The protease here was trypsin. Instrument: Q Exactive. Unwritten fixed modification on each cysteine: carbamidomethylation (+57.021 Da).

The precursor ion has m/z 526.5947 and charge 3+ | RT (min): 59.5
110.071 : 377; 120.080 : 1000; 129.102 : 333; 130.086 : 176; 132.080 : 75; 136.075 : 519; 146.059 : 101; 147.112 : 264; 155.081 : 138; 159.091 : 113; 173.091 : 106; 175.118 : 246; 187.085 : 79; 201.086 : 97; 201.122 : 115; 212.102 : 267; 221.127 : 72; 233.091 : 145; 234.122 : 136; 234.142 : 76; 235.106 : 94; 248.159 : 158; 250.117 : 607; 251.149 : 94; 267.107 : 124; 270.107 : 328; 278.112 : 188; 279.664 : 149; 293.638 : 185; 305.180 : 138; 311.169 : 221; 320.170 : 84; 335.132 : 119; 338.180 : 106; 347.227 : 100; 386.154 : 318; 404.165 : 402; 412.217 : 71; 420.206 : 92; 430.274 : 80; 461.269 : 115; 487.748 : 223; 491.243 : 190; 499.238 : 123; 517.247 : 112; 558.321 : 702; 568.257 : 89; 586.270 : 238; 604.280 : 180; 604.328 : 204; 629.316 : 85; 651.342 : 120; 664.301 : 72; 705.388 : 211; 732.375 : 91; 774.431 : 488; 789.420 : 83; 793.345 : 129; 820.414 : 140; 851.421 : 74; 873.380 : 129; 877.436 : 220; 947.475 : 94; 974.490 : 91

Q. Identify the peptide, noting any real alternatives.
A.
1. EHHISPGDFPNVTK (almost certain)

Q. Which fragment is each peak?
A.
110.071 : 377 [Imm-H]; 120.080 : 1000 [Imm-F]; 129.102 : 333 [y1-H2O]; 130.086 : 176 [y1-NH3]; 132.080 : 75 [none]; 136.075 : 519 [none]; 146.059 : 101 [none]; 147.112 : 264 [y1]; 155.081 : 138 [internal-PG]; 159.091 : 113 [none]; 173.091 : 106 [none]; 175.118 : 246 [none]; 187.085 : 79 [none]; 201.086 : 97 [none]; 201.122 : 115 [internal-IS]; 212.102 : 267 [internal-PN]; 221.127 : 72 [none]; 233.091 : 145 [none]; 234.122 : 136 [none]; 234.142 : 76 [none]; 235.106 : 94 [none]; 248.159 : 158 [y2]; 250.117 : 607 [none]; 251.149 : 94 [internal-HI]; 267.107 : 124 [b2]; 270.107 : 328 [internal-PGD]; 278.112 : 188 [none]; 279.664 : 149 [y5++]; 293.638 : 185 [b5-H2O++]; 305.180 : 138 [none]; 311.169 : 221 [internal-PNV]; 320.170 : 84 [internal-HIS-H2O]; 335.132 : 119 [none]; 338.180 : 106 [internal-HIS]; 347.227 : 100 [y3]; 386.154 : 318 [b3-H2O]; 404.165 : 402 [b3]; 412.217 : 71 [internal-PNVT]; 420.206 : 92 [none]; 430.274 : 80 [none]; 461.269 : 115 [y4]; 487.748 : 223 [y9++]; 491.243 : 190 [none]; 499.238 : 123 [b4-H2O]; 517.247 : 112 [b4]; 558.321 : 702 [y5]; 568.257 : 89 [none]; 586.270 : 238 [b5-H2O]; 604.280 : 180 [b5]; 604.328 : 204 [none]; 629.316 : 85 [none]; 651.342 : 120 [none]; 664.301 : 72 [none]; 705.388 : 211 [y6]; 732.375 : 91 [none]; 774.431 : 488 [none]; 789.420 : 83 [none]; 793.345 : 129 [none]; 820.414 : 140 [y7]; 851.421 : 74 [none]; 873.380 : 129 [b8]; 877.436 : 220 [y8]; 947.475 : 94 [none]; 974.490 : 91 [y9]
Probable co-eluting peptide: NYGLLADASK (2+, m/z 526.27): 234.142 y2 | 278.112 b2 | 305.180 y3 | 335.132 b3 | 420.206 y4 | 491.243 y5 | 604.328 y6 | 774.431 y8